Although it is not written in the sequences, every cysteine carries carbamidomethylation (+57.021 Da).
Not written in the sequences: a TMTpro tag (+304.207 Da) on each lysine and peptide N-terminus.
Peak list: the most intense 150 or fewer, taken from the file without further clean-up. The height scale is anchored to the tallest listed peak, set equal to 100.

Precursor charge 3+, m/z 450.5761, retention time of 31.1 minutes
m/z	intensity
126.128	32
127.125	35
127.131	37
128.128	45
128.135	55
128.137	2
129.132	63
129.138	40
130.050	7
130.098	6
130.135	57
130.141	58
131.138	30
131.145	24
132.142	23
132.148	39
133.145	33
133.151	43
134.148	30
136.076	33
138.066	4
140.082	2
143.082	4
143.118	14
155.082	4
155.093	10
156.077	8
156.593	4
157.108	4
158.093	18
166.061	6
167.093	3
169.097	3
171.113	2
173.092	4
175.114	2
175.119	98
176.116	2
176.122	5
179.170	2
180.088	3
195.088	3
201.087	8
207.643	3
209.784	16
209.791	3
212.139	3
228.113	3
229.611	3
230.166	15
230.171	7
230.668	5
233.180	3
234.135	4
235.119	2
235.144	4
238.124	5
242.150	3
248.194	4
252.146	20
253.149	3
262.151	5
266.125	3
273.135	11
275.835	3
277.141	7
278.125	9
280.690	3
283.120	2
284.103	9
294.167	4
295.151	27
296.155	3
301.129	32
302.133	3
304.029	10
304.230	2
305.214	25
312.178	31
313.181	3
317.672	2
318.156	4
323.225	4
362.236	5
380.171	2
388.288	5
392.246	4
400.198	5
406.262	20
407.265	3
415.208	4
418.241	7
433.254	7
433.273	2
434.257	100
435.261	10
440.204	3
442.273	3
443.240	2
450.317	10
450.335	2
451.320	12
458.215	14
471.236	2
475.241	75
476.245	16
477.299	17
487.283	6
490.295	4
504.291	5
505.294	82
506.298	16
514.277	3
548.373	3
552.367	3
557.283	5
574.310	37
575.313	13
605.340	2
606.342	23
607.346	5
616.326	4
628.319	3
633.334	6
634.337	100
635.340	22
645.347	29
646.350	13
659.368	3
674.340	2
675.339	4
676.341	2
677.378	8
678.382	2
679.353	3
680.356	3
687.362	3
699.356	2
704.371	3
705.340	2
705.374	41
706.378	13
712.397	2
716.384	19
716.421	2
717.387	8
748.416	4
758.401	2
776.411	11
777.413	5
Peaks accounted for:
* 126.128 = reporter ion
* 127.125 = reporter ion
* 127.131 = reporter ion
* 128.128 = reporter ion
* 128.135 = reporter ion
* 128.137 = reporter ion
* 129.132 = reporter ion
* 129.138 = reporter ion
* 130.135 = reporter ion
* 130.141 = reporter ion
* 131.138 = reporter ion
* 131.145 = reporter ion
* 132.142 = reporter ion
* 132.148 = reporter ion
* 133.145 = reporter ion
* 133.151 = reporter ion
* 134.148 = reporter ion
* 136.076 = imm. Y
* 143.082 = internal AA
* 143.118 = internal AV-CO
* 156.593 = y2(2+)
* 157.108 = y1-H2O
* 158.093 = y1-NH3
* 171.113 = internal AV
* 173.092 = internal AE-CO
* 175.119 = y1
* 176.122 = y1 iso1
* 201.087 = internal AE
* 229.611 = y3-NH3(2+)
* 238.124 = y3(2+)
* 242.150 = internal AAV
* 273.135 = internal YH-CO
* 294.167 = y2-H2O
* 295.151 = y2-NH3
* 296.155 = y2-NH3 iso1
* 301.129 = internal YH
* 302.133 = internal YH iso1
* 305.214 = whole tag
* 312.178 = y2
* 313.181 = y2 iso1
* 400.198 = internal VYH
* 406.262 = a1
* 407.265 = a1 iso1
* 434.257 = b1
* 435.261 = b1 iso1
* 458.215 = y3-NH3
* 471.236 = internal AVYH
* 475.241 = y3
* 476.245 = y3 iso1
* 477.299 = a2
* 487.283 = b2-H2O
* 505.294 = b2
* 506.298 = b2 iso1
* 557.283 = y4-NH3
* 574.310 = y4
* 575.313 = y4 iso1
* 606.342 = a3
* 607.346 = a3 iso1
* 616.326 = b3-H2O
* 628.319 = y5-NH3
* 634.337 = b3
* 635.340 = b3 iso1
* 645.347 = y5
* 646.350 = y5 iso1
* 677.378 = a4
* 678.382 = a4 iso1
* 687.362 = b4-H2O
* 699.356 = y6-NH3
* 705.374 = b4
* 706.378 = b4 iso1
* 716.384 = y6
* 717.387 = y6 iso1
* 748.416 = a5
* 758.401 = b5-H2O
* 776.411 = b5
* 777.413 = b5 iso1
First choice: EAEAAVYHR
P(correct): 0.99
Alternatives: -
PTMs: only the fixed ones
Precursor error: +0.3 ppm
Bond coverage: 8 of 8
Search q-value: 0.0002
From protein: Pyruvate kinase PKLR (Pklr, P12928)
Organism: Rattus norvegicus
Observed mass: 1348.706 Da
Order not shown by the fragments: none

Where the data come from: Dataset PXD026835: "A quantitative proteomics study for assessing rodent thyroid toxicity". The origin of the sample is Rattus norvegicus. Male Wistar rats were fed the direct thyroid toxicant propylthiouracil or the indirect toxicant phenytoin at two doses for 2 or 4 weeks, or 4 weeks plus 2 weeks recovery, with vehicle-diet controls, to study thyroid toxicity by multi-omics. Liver and thyroid proteomes were measured in TMTpro 16-plex mixes, each combining treatment groups, controls and a pooled reference. The runs here are the two fractions of one liver TMT mix. Sample details: strain: Wistar (RjHan:WI), male; material: liver; fraction: 1. Enzymatic digestion was performed using trypsin. Fragmentation by HCD; spectra measured on Q Exactive HF.